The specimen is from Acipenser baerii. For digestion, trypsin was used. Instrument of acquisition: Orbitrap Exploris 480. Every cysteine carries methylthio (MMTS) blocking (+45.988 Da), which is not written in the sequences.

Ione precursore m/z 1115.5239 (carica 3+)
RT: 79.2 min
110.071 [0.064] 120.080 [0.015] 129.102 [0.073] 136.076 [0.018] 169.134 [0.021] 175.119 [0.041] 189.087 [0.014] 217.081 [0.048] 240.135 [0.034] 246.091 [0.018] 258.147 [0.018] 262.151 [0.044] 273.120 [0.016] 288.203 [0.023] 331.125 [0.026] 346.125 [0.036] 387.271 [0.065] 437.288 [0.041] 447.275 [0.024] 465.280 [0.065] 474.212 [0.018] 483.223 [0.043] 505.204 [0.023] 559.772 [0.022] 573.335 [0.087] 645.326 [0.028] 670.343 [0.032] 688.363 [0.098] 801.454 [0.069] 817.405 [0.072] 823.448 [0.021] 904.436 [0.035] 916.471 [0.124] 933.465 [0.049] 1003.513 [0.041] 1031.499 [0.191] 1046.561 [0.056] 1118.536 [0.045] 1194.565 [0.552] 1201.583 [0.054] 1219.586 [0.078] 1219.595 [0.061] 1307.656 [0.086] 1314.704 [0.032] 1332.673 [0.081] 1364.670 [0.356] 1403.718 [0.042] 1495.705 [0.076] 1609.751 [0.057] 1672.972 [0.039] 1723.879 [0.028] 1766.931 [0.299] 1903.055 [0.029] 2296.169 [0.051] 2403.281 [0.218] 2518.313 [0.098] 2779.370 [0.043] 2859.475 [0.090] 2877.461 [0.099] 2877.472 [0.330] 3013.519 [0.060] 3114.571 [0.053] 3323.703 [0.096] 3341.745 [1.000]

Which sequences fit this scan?
TDEKPVFSVDTVANSENM(ox)GIYDDIDADVLR - high, 99%

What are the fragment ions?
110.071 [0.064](?) 120.080 [0.015](imm F) 129.102 [0.073](?) 136.076 [0.018](imm Y) 169.134 [0.021](?) 175.119 [0.041](y1) 189.087 [0.014](a2) 217.081 [0.048](b2) 240.135 [0.034](?) 246.091 [0.018](?) 258.147 [0.018](?) 262.151 [0.044](?) 273.120 [0.016](int. ANS) 288.203 [0.023](y2) 331.125 [0.026](int. NSE) 346.125 [0.036](b3) 387.271 [0.065](y3) 437.288 [0.041](?) 447.275 [0.024](?) 465.280 [0.065](?) 474.212 [0.018](?) 483.223 [0.043](?) 505.204 [0.023](?) 559.772 [0.022](b10++) 573.335 [0.087](y5) 645.326 [0.028](y11-H2O++) 670.343 [0.032](b6) 688.363 [0.098](y6) 801.454 [0.069](y7) 817.405 [0.072](b7) 823.448 [0.021](?) 904.436 [0.035](b8) 916.471 [0.124](y8) 933.465 [0.049](?) 1003.513 [0.041](b9) 1031.499 [0.191](y9) 1046.561 [0.056](?) 1118.536 [0.045](b10) 1194.565 [0.552](y10) 1201.583 [0.054](b11-H2O) 1219.586 [0.078](b11) 1219.595 [0.061](?) 1307.656 [0.086](y11) 1314.704 [0.032](?) 1332.673 [0.081](?) 1364.670 [0.356](y12) 1403.718 [0.042](?) 1495.705 [0.076](?) 1609.751 [0.057](?) 1672.972 [0.039](?) 1723.879 [0.028](?) 1766.931 [0.299](?) 1903.055 [0.029](?) 2296.169 [0.051](?) 2403.281 [0.218](?) 2518.313 [0.098](?) 2779.370 [0.043](?) 2859.475 [0.090](?) 2877.461 [0.099](?) 2877.472 [0.330](?) 3013.519 [0.060](?) 3114.571 [0.053](?) 3323.703 [0.096](?) 3341.745 [1.000](?)

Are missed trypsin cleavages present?
No, none.

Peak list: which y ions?
y1, y2, y3, y5, y6, y7, y8, y9, y10, y11 and y12.

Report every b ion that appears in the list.
b2, b3, b6, b7, b8, b9, b10 and b11.

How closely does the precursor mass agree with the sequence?
Error in ppm: +2.9 (calculated m/z 1115.5207).